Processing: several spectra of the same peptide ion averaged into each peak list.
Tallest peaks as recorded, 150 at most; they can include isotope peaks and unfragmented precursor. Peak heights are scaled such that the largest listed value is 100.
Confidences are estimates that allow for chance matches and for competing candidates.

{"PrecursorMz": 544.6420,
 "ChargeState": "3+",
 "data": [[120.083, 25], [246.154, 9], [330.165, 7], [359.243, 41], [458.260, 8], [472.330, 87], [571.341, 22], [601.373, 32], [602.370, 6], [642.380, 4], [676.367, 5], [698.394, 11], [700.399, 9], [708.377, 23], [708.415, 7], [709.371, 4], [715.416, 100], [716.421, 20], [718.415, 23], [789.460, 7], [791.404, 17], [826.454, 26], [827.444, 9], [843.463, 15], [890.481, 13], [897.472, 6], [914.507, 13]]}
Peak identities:
120.08 → imm. F
246.15 → y2
330.17 → int DTI
359.24 → y3
458.26 → b4
472.33 → y4
571.34 → b5
601.37 → y5
602.37 → y5 13C
698.39 → y6-NH3
700.40 → b6-H2O
715.42 → y6
716.42 → y6 13C
718.42 → b6
789.46 → b7
826.45 → y7-NH3
827.44 → y7-NH3 13C
843.46 → y7
897.47 → y8-NH3
914.51 → y8
Assignment: LKDTIFAQNELLAR [0.99]
Formula: C73H122N20O22
Intensity explained: 87%
Backbone bonds with an ion: 9 of 13
Order taken from the database: L1-T4, A13-R14

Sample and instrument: Taxonomy: Zea mays. The peptide ions were fragmented by CID.